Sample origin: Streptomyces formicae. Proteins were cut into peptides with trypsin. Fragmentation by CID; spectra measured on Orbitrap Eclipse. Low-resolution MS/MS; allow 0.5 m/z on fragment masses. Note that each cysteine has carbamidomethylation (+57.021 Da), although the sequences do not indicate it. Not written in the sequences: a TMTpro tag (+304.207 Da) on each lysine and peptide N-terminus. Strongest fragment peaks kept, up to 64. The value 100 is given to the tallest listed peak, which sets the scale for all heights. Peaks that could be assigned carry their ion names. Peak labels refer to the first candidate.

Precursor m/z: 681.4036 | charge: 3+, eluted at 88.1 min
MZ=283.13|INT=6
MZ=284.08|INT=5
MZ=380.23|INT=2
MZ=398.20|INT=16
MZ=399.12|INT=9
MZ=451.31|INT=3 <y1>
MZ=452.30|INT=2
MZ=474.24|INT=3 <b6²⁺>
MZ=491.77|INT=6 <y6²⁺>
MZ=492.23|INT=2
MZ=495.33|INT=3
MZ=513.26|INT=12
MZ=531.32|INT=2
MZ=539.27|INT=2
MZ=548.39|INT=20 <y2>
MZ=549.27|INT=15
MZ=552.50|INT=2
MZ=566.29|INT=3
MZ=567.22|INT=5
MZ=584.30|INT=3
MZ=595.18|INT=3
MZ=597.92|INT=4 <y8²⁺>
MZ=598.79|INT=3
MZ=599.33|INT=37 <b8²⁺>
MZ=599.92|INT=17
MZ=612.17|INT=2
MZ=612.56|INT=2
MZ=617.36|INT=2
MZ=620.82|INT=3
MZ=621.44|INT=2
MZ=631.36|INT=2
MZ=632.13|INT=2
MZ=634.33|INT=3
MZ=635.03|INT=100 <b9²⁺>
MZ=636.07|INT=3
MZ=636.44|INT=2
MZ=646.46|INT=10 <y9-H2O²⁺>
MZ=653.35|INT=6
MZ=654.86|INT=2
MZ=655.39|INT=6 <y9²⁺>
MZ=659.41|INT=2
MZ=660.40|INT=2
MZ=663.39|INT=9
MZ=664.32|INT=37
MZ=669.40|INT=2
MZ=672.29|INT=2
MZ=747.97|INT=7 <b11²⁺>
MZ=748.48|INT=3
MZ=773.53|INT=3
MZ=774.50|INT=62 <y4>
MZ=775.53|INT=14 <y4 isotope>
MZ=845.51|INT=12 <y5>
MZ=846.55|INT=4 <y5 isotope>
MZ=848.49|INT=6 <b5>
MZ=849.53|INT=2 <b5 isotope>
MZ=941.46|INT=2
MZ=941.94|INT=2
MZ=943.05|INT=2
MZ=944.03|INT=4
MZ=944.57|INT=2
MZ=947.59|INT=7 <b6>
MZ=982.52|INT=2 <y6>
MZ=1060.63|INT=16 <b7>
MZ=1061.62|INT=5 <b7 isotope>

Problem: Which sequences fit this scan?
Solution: ALLMDVIHAPEPK, 0.99

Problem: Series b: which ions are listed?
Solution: b5, b6, b7, b8, b9 and b11.

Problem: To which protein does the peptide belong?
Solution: non-specific serine/threonine protein kinase (KY5_4862, A0A291QDJ8), residues 275 to 287.